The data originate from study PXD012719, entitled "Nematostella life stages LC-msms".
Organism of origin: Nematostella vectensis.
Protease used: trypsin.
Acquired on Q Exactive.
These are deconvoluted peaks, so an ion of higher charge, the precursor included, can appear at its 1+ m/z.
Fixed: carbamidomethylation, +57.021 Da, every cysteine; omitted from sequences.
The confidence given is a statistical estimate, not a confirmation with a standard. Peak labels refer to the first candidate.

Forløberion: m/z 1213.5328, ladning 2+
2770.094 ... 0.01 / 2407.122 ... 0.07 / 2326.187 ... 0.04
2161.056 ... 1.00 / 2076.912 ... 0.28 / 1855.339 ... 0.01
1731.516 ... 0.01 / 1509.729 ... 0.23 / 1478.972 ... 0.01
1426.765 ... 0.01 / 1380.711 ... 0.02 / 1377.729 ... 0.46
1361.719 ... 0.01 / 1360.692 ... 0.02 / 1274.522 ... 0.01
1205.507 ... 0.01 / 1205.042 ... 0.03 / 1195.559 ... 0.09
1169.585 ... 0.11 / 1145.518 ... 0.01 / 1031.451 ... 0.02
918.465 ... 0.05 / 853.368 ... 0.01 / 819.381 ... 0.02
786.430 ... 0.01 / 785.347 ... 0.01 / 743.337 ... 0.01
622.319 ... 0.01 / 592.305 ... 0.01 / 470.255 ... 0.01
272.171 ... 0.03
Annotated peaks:
* 819.381 = y6
* 853.368 = b6
* 1031.451 = y8
* 1145.518 = y9
* 1274.522 = y10
* 2076.912 = y17
Call: WYPWGYAEVENPDHCDFIK
Probability: 90%
Runners-up: none in contention
Mods: only the fixed ones; Chemical formula: C114H148N26O32S; Intensity explained: 13%; Cleavages seen: 6 of 18